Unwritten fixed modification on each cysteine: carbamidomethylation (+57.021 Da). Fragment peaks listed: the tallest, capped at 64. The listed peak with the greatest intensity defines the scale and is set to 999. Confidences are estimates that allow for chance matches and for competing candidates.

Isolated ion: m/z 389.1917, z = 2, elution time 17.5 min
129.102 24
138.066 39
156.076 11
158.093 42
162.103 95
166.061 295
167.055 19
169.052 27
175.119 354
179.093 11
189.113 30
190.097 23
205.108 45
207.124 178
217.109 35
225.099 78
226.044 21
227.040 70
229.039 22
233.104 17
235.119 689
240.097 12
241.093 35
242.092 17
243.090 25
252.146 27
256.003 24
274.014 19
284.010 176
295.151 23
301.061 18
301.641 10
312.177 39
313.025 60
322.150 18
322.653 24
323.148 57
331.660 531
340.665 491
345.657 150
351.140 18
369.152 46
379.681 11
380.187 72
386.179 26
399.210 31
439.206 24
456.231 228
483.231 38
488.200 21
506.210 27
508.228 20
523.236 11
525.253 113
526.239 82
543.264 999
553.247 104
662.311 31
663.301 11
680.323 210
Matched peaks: y(1) +R = 175.119, y(2) +H = 312.177, y(3) +S = 399.210, y(4) +G = 456.231, y(5) +S = 543.264, y(6) +H = 680.323, y(6)^2 = 340.665, b(2) +PH = 235.119, b(3) +S = 322.150, y(1)-NH3 = 158.093, y(2)-NH3 = 295.151, y(4)-NH3 = 439.206, y(5)-H2O = 525.253, y(5)-NH3 = 526.239, y(6)-H2O = 662.311, y(6)-NH3 = 663.301, y(6)-H2O^2 = 331.660, b(2)-H2O = 217.109, a(2) = 207.124, precursor-H2O^2 = 380.187, internal-HS = 225.099, internal-HSGS = 369.152
Sequences that fit: {"PHSGSHR": "secure, 99%"}
Calculated mass: 776.3678 Da
Error: +1.4 ppm
Explained intensity: 72%
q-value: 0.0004
Source protein: Gamma-crystallin D (CRYGD, P07320)
Location: 83-89
Species: Homo sapiens
Neutral mass: 776.369 Da
Termini: one end was not made by the enzyme
Order not fixed by the main ion series: none

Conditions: The sample was obtained from Homo sapiens. Sample conditions: material: lens fiber cells; extract: urea-insoluble fraction; lens region: outer nucleus. The protease used was trypsin. Tandem mass spectra were obtained on Q Exactive by means of HCD fragmentation.